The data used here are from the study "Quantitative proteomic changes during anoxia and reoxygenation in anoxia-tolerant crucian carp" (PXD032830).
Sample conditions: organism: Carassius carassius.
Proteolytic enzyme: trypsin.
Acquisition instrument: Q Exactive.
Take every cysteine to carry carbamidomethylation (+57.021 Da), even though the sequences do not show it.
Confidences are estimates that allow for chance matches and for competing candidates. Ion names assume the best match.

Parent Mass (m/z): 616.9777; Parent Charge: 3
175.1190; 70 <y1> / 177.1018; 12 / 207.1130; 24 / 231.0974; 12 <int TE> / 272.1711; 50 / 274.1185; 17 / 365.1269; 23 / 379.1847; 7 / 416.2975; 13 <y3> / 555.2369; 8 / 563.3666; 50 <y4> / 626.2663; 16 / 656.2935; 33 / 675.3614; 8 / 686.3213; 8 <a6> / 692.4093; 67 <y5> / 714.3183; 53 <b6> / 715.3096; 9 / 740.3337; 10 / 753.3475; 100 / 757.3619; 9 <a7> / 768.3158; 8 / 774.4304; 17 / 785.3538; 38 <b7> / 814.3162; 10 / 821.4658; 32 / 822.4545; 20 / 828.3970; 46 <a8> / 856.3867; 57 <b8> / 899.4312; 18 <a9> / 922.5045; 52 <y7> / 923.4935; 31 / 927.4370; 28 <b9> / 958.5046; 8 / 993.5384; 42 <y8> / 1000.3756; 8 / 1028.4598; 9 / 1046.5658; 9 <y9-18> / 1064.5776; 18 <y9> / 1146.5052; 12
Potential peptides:
1) GQRENEAAATEEFIKR - 99%
Modifications: none
Molecular formula: C77H125N25O28
Precursor error: -0.7 ppm
Intensity explained: 56%
Observed mass: 1847.911 Da